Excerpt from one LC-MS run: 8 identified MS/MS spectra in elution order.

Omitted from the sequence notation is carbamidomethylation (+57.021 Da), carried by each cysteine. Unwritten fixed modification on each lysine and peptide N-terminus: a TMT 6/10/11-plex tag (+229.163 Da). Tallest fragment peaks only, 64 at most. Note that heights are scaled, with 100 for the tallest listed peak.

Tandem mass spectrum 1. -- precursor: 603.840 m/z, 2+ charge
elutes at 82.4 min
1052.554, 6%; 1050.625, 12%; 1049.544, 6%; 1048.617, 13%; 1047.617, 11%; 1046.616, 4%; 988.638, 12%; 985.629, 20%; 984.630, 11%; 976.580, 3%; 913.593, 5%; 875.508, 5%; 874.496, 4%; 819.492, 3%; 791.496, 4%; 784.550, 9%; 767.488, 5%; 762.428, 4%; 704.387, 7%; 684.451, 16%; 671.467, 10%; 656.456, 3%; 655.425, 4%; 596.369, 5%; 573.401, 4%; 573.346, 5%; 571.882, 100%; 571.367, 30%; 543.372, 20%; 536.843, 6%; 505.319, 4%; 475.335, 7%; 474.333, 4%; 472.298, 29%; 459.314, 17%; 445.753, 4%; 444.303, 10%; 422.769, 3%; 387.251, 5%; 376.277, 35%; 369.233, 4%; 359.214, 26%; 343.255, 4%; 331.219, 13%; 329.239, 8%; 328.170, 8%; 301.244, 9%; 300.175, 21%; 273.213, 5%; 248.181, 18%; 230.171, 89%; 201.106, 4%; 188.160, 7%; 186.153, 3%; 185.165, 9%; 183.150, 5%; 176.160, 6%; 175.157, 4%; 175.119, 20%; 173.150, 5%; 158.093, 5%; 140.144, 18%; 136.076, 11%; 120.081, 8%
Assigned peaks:
175.12 y_1
343.26 b_1
472.30 b_2
573.35 b_3
704.39 b_4
874.50 b_6
158.09 y_1-17
444.30 a_2
230.17 tag ion
Putative peptide: LETMLGSAR
Confidence: good
Mods: only the fixed ones | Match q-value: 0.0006 | Taxon: Mus musculus | Precursor neutral mass: 1205.665 Da

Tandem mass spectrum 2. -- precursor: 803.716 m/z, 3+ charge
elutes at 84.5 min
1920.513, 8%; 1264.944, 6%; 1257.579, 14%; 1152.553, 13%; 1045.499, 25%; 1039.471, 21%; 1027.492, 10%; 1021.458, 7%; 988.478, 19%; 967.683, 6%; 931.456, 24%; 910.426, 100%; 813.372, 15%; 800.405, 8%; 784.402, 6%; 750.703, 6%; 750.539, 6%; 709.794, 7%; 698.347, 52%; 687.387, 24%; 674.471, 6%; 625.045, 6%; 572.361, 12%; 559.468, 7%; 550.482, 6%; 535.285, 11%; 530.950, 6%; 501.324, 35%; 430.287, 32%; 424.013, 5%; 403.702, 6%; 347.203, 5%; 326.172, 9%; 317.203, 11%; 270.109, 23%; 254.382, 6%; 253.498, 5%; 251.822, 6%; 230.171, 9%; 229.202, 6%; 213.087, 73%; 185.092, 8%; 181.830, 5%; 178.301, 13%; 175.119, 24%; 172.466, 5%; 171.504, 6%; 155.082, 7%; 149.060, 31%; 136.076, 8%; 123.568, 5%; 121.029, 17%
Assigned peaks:
175.12 y_1
347.20 y_3
535.29 y_5
698.35 y_6
813.37 y_7
910.43 y_8
1039.47 y_9
1152.55 y_10
317.20 b_1
430.29 b_2
501.32 b_3
572.36 b_4
687.39 b_5
931.46 b_7
988.48 b_8
1045.50 b_9
1257.58 b_11
1021.46 y_9-18
784.40 b_6-18
1027.49 b_9-18
155.08 internal GP
185.09 internal PD-28
213.09 internal PD
270.11 internal GPD
326.17 internal PDL
136.08 imm Y
230.17 tag ion
Putative peptide: SLAADDEGGPDLEPDYSTATR
Confidence: firm
Mods: only the fixed ones | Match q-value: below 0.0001 | Taxon: Mus musculus | Precursor neutral mass: 2408.126 Da

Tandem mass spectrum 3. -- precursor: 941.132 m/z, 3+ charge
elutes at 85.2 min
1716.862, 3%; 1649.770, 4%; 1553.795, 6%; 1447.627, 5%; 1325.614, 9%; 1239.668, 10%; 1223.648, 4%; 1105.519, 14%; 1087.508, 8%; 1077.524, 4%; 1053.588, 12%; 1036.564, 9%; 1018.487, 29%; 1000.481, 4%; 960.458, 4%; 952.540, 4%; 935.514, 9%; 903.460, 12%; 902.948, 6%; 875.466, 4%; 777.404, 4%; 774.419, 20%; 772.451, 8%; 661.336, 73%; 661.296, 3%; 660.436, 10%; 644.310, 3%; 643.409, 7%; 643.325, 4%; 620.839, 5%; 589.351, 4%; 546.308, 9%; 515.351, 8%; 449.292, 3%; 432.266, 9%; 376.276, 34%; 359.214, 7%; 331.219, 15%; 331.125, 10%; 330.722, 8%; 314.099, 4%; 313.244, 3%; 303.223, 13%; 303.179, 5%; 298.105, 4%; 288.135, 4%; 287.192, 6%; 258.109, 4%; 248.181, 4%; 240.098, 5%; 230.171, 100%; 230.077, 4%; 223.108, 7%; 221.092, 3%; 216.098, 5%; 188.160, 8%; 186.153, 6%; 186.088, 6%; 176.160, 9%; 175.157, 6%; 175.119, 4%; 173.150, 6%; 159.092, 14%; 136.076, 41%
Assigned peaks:
376.28 y_1
660.44 y_3
330.72 y_3^2
952.54 y_5
1053.59 y_6
1239.67 y_7
1553.80 y_10
777.40 y_10^2
1716.86 y_11
331.22 b_1
432.27 b_2
546.31 b_3
661.34 b_4
774.42 b_5
903.46 b_6
1018.49 b_7
1105.52 b_8
1325.61 b_10
515.35 y_2-17
643.41 y_3-17
772.45 y_4-17
935.51 y_5-17
1036.56 y_6-17
643.33 b_4-18
644.31 b_4-17
1000.48 b_7-18
1087.51 b_8-18
303.22 a_1
875.47 a_6
1077.52 a_8
186.09 internal GQ
216.10 internal TN
221.09 internal YG
230.08 internal ND
240.10 internal QE-18
258.11 internal QE
288.14 internal WT
331.13 internal TND
136.08 imm Y
159.09 imm W
230.17 tag ion
Putative peptide: TTNDLEDSYGQEWTYEQRK
Confidence: firm
Mods: only the fixed ones | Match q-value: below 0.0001 | Taxon: Mus musculus | Precursor neutral mass: 2820.374 Da

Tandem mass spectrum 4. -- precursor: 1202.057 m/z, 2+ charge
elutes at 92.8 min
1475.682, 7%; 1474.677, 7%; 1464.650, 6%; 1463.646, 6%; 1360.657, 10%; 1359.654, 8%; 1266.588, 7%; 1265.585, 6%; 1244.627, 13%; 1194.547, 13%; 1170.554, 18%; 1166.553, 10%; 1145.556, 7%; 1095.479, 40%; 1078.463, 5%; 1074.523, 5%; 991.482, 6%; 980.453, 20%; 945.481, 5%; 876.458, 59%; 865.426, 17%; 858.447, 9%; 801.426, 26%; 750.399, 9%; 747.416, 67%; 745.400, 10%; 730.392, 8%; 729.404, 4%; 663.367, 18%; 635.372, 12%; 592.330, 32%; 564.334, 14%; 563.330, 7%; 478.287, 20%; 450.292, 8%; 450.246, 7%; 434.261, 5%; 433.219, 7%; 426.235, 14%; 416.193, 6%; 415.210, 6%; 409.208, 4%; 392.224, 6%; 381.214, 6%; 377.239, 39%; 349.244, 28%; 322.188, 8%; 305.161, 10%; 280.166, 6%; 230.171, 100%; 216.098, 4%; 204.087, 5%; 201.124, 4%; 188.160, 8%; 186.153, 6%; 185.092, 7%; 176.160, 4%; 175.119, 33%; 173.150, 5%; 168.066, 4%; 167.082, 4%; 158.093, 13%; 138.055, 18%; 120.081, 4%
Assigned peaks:
175.12 y_1
322.19 y_2
450.25 y_3
563.33 y_4
747.42 y_6
876.46 y_7
991.48 y_8
377.24 b_1
478.29 b_2
592.33 b_3
663.37 b_4
750.40 b_5
865.43 b_6
980.45 b_7
1095.48 b_8
1194.55 b_9
1265.59 b_10
158.09 y_1-17
305.16 y_2-17
433.22 y_3-17
729.40 y_6-18
730.39 y_6-17
858.45 y_7-18
1074.52 y_9-64
1145.56 y_10-64
1244.63 y_11-64
1359.65 y_12-64
1474.68 y_13-64
1078.46 b_8-17
1463.65 b_12-64
349.24 a_1
450.29 a_2
564.33 a_3
635.37 a_4
1166.55 a_9
167.08 internal PS-18
185.09 internal PS
201.12 internal SL
216.10 internal TN
426.24 internal PSLQ
120.08 imm F
230.17 tag ion
1266.59 b_10 isotope
1360.66 y_12-64 isotope
1464.65 b_12-64 isotope
1475.68 y_13-64 isotope
Putative peptide: FTNASDDDVAM[Oxidation]DEPSLQFR
Confidence: firm
Mods: oxidation on M11 | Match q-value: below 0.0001 | Taxon: Mus musculus | Precursor neutral mass: 2402.099 Da

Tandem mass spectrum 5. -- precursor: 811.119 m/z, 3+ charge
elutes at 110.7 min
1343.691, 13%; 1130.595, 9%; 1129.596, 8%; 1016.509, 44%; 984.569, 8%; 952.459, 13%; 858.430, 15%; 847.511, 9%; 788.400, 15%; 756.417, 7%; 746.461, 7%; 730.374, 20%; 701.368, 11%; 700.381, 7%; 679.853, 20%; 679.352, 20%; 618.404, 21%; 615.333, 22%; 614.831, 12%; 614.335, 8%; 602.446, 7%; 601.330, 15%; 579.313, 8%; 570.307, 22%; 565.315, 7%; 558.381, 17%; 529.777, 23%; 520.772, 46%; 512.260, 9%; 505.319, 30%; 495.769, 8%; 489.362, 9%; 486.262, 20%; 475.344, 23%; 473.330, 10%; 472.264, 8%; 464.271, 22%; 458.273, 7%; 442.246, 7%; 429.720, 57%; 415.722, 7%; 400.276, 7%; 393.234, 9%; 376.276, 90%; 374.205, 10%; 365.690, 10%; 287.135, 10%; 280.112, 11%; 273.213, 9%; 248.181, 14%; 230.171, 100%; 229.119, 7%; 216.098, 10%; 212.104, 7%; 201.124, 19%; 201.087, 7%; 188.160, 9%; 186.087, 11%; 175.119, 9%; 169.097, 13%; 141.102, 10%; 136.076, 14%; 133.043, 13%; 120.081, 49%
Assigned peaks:
376.28 y_1
505.32 y_2
618.40 y_3
746.46 y_4
847.51 y_5
614.34 b_4
701.37 b_5
788.40 b_6
1016.51 b_8
1129.60 b_9
1343.69 b_11
230.17 tag ion
1130.60 b_9 isotope
Putative peptide: GPETSSLDLVDIQTQLEK
Confidence: firm
Mods: only the fixed ones | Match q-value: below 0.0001 | Taxon: Mus musculus | Precursor neutral mass: 2430.335 Da

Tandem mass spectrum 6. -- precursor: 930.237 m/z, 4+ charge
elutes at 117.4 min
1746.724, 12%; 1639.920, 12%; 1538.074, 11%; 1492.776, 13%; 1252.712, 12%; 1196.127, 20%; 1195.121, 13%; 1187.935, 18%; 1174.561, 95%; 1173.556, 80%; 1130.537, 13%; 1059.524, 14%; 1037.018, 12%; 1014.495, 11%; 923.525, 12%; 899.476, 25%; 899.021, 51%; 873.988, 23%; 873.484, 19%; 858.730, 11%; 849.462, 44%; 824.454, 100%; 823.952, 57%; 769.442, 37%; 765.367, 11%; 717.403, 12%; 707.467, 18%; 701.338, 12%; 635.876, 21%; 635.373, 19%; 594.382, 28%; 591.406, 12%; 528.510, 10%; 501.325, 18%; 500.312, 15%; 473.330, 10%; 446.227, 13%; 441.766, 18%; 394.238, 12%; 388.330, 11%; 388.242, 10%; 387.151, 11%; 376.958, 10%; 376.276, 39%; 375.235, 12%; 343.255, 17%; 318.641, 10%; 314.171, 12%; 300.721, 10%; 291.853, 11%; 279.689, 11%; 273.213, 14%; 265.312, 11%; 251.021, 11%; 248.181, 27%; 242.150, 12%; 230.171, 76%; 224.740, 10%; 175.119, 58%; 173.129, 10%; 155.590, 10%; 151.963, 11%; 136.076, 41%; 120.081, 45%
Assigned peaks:
175.12 y_1
375.24 y_3
1173.56 y_10
388.24 b_2
501.33 b_3
635.37 b_9^2
823.95 b_12^2
873.48 b_13^2
769.44 b_5-17
441.77 b_6-17^2
1252.71 b_9-17
273.21 a_1
473.33 a_3
314.17 internal VDV
120.08 imm F
136.08 imm Y
230.17 tag ion
635.88 b_9^2 isotope
824.45 b_12^2 isotope
873.99 b_13^2 isotope
1174.56 y_10 isotope
Putative peptide: ASLERLQLEYVDVVFANRPDPNTPMEETVR
Confidence: good
Mods: only the fixed ones | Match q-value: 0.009 | Taxon: Mus musculus | Precursor neutral mass: 3716.919 Da

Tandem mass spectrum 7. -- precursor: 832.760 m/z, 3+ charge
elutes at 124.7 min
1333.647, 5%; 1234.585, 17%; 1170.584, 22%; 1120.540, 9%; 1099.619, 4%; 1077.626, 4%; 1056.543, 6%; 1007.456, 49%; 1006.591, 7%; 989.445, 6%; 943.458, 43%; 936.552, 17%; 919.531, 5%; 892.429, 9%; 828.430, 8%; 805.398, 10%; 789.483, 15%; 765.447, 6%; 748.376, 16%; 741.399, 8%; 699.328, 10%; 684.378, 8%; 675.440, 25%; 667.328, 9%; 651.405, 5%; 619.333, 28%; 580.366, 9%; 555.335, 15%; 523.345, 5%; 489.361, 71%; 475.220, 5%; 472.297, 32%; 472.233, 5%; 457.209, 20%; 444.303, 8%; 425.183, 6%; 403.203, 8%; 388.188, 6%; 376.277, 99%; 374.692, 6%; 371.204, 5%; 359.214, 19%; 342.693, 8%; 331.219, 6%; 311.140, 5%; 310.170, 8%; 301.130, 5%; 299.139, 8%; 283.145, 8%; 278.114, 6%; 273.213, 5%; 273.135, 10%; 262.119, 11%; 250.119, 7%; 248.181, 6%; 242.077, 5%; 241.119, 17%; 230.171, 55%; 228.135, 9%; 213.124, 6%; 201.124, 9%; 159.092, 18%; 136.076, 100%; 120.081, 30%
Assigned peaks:
376.28 y_1
489.36 y_2
675.44 y_3
789.48 y_4
936.55 y_5
1099.62 y_6
359.21 b_1
472.30 b_2
619.33 b_3
748.38 b_4
805.40 b_5
892.43 b_6
1007.46 b_7
1120.54 b_8
1234.59 b_9
919.53 y_5-17
555.34 b_3-64
684.38 b_4-64
741.40 b_5-64
828.43 b_6-64
943.46 b_7-64
989.45 b_7-18
1056.54 b_8-64
1170.58 b_9-64
1333.65 b_10-64
331.22 a_1
444.30 a_2
228.14 internal LN
250.12 internal NY-28
262.12 internal FN
273.14 internal NW-28
278.11 internal NY
283.15 internal YF-28
301.13 internal NW
311.14 internal YF
425.18 internal YFN
120.08 imm F
136.08 imm Y
159.09 imm W
230.17 tag ion
Putative peptide: ELM[Oxidation]EGSDLNYYFNWIK
Confidence: firm
Mods: oxidation on M3 | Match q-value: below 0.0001 | Taxon: Mus musculus | Precursor neutral mass: 2495.258 Da

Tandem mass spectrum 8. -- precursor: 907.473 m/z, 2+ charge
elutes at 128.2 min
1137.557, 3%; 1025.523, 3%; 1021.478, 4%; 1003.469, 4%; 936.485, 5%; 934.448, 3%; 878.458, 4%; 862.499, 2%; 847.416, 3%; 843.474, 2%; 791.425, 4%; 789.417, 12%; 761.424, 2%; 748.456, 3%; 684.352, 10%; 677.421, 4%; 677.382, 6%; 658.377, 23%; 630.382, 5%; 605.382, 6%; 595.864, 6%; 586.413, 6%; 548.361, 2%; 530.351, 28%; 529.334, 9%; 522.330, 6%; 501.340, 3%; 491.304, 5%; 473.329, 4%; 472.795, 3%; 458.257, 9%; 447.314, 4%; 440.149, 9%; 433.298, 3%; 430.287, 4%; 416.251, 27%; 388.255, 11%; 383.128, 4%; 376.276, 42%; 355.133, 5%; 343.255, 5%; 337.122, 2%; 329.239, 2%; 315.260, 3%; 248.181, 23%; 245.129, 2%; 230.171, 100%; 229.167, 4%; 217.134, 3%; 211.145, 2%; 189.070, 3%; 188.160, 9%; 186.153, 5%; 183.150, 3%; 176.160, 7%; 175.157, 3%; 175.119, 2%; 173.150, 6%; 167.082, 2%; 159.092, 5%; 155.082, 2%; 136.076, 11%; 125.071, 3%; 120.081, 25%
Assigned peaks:
376.28 y_1
491.30 y_2
677.38 y_3
791.43 y_4
878.46 y_5
1025.52 y_6
416.25 b_1
529.33 b_2
658.38 b_3
789.42 b_4
936.49 b_5
1137.56 b_7
388.26 a_1
501.34 a_2
630.38 a_3
761.42 a_4
120.08 imm F
159.09 imm W
230.17 tag ion
Putative peptide: WLEMFSNWDK
Confidence: firm
Mods: only the fixed ones | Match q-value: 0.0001 | Taxon: Mus musculus | Precursor neutral mass: 1812.931 Da

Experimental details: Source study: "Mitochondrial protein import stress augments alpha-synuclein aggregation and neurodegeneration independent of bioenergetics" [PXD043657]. The sample was sourced from Mus musculus. Recorded for this sample: material: spinal cord, Triton X-100 insoluble fraction; extract: 0.5% Triton X-100 insoluble fraction. The enzyme used for digestion was trypsin. Spectra from Orbitrap Fusion Lumos.